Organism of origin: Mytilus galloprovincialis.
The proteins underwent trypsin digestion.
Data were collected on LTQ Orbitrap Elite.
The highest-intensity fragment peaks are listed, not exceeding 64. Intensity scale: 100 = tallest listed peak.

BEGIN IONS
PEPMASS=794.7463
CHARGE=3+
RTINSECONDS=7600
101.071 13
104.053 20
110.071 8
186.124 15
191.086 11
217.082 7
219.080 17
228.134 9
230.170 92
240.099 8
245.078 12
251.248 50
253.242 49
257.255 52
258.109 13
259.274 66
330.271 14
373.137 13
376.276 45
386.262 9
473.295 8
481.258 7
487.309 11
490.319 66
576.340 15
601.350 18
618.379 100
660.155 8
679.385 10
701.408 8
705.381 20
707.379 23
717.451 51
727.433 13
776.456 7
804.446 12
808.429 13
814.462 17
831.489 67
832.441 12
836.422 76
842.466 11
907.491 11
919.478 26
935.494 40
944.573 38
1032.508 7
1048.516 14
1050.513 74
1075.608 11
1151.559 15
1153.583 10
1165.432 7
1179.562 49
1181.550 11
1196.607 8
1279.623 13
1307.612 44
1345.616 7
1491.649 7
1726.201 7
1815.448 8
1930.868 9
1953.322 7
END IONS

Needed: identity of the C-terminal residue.
Lysine (K).

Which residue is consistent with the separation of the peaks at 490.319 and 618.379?
The separation is 128.060, consistent with glutamine (Q) at residue mass 128.059.

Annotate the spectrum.
101.071 → immonium Q
104.053 → immonium M
191.086 → a2
217.082 → internal DE-CO
219.080 → b2
228.134 → internal LN
230.170 → tag ion
240.099 → internal EQ-H2O
245.078 → internal DE
258.109 → internal EQ
373.137 → internal DEQ
376.276 → y1
473.295 → y2-NH3
487.309 → internal K(tmt)E
490.319 → y2
576.340 → internal SMK(tmt)
601.350 → y3-NH3
618.379 → y3
679.385 → a4
701.408 → internal K(tmt)EVD
705.381 → internal SMK(tmt)E
707.379 → b4
717.451 → y4
808.429 → a5
814.462 → y5-NH3
831.489 → y5
836.422 → b5
907.491 → a6
935.494 → b6
944.573 → y6
1032.508 → b7-H2O
1050.513 → b7
1075.608 → y7
1151.559 → a8
1179.562 → b8
1279.623 → a9
1307.612 → b9

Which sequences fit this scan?
MSMK(tmt)EVDEQMLNVQNK(tmt)
Confidence: 0.99

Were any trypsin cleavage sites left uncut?
The missed-cleavage count is 1, with no cut after K4.

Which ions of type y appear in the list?
y1, y2, y3, y4, y5, y6 and y7.

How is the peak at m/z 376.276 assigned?
m/z 376.276 corresponds to y1, i.e. the last residue (K), charge 1+.

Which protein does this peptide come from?
Tubulin beta (MGAL_10B024311, A0A8B6EQA6), residues 321 to 336 (not unique: other genes encoding it, 9).